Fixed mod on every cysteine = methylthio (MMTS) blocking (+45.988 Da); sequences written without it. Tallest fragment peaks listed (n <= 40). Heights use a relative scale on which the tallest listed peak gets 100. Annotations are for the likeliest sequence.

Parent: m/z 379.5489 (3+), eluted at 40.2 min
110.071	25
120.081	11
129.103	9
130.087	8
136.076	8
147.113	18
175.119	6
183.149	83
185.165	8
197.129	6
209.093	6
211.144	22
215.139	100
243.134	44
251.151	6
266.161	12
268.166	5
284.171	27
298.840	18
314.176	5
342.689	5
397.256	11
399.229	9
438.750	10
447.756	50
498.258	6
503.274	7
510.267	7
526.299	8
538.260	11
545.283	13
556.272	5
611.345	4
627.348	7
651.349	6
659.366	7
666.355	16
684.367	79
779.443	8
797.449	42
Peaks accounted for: [(147.113, "y1 +K"), (284.171, "y2 +H"), (397.256, "y3 +L"), (526.299, "y4 +E"), (627.348, "y5 +T"), (314.176, "y5(2+)"), (684.367, "y6 +G"), (342.689, "y6(2+)"), (797.449, "y7 +L"), (399.229, "y7(2+)"), (447.756, "y8(2+) +P"), (298.840, "y8(3+)"), (243.134, "b2 +LE"), (611.345, "b6"), (129.103, "y1-H2O"), (130.087, "y1-NH3"), (266.161, "y2-H2O"), (666.355, "y6-H2O"), (779.443, "y7-H2O"), (438.750, "y8-H2O(2+)"), (503.274, "y9-H2O(2+)"), (215.139, "a2"), (183.149, "int(PL-CO)"), (211.144, "int(PL)"), (251.151, "int(LH)"), (268.166, "int(PLG)"), (498.258, "int(PLGTE)"), (110.071, "imm. H")]
Peptide call: LEPLGTELHK
Confidence: high, 99%
Calculated monoisotopic mass: 1135.6237 Da | Precursor error: +1.0 ppm | Share of listed intensity explained: 87% | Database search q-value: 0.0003 | Protein match: Apolipoprotein A-I (Apoa1, P04639) | Organism: Rattus norvegicus | Observed mass: 1135.625 Da

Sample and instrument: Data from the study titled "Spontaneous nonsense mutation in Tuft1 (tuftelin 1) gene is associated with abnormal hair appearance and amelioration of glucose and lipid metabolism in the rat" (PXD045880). Derived from Rattus norvegicus. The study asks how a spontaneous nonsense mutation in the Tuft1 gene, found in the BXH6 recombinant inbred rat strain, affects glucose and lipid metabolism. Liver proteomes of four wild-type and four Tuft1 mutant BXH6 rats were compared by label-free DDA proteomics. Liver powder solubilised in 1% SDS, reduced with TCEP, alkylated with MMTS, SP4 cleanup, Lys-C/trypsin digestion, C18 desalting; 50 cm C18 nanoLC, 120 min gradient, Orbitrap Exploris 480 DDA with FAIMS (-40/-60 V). Sample conditions: strain: BXH6 recombinant inbred; material: liver; genotype: wild type. Digestion: trypsin. Which instrument and fragmentation? Orbitrap Exploris 480 and HCD.